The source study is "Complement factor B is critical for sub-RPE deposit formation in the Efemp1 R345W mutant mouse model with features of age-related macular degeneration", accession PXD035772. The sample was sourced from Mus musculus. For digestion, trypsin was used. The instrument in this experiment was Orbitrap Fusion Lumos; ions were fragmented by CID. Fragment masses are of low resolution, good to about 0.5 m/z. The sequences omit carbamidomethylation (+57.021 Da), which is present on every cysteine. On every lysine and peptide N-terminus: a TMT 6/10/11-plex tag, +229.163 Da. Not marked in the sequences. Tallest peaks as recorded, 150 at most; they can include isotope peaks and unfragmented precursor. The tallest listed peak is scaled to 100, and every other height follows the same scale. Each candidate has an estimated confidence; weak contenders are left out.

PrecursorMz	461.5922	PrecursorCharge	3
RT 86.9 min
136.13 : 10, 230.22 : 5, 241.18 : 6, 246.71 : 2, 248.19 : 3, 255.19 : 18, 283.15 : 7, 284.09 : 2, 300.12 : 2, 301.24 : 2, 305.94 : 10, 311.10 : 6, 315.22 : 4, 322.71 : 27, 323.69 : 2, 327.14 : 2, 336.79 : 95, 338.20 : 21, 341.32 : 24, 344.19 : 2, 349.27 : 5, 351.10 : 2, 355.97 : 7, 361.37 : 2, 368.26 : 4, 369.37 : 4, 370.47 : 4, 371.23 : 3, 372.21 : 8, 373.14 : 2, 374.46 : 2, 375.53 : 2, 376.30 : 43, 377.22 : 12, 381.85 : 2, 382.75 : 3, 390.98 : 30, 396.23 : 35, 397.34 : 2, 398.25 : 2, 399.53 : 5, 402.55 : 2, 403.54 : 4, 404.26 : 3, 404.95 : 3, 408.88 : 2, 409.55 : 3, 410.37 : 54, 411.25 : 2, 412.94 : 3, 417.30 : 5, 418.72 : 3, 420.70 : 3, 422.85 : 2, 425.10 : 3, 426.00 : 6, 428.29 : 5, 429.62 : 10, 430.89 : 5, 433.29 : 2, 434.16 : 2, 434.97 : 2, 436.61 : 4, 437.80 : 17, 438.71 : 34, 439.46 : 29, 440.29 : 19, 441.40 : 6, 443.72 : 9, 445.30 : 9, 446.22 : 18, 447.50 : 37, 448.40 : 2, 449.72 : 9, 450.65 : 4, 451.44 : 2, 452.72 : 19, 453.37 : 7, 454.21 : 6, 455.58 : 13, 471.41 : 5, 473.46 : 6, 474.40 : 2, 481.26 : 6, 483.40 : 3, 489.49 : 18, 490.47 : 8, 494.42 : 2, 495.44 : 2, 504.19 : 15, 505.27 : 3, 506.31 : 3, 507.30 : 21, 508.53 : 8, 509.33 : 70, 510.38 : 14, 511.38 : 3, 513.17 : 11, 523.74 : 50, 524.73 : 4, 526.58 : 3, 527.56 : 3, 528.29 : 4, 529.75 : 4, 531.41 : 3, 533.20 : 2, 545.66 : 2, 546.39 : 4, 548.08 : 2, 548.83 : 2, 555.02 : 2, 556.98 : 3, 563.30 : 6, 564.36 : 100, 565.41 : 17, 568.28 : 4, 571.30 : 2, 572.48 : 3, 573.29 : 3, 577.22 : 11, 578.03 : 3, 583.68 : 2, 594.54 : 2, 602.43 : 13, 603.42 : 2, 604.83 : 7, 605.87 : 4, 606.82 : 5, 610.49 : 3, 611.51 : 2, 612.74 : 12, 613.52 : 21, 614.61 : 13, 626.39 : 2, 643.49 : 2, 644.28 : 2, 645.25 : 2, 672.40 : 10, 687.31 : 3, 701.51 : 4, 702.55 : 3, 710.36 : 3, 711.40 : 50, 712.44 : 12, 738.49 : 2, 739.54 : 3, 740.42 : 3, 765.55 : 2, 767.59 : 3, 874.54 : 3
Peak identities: y1 = 376.30, y2 = 507.30, y3 = 564.36, y4 = 711.40, y5 = 874.54, y5²⁺ = 437.80, y6³⁺ = 338.20, b1 = 301.24, b2 = 372.21, b3 = 509.33, b3²⁺ = 255.19, b4 = 672.40, b4²⁺ = 336.79, b5²⁺ = 410.37, b6²⁺ = 438.71, b7²⁺ = 504.19, prec-H2O³⁺ = 455.58, imm. Y = 136.13, b2 iso1 = 373.14, y1 iso1 = 377.22, b3 iso1 = 510.38, y3 iso1 = 565.41, y4 iso1 = 712.44
Ranking:
* AAHYFGMK (confidence 99%)
Modifications: only the fixed ones; Formula: C59[13C]8H101N13[15N]2O14S; Precursor mass error: -2.5 ppm; Intensity explained: 45%; Bond coverage: 7 of 7; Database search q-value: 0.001; Protein match: Sphingosine-1-phosphate lyase 1 (Sgpl1, Q8R0X7); Observed mass: 1381.755 Da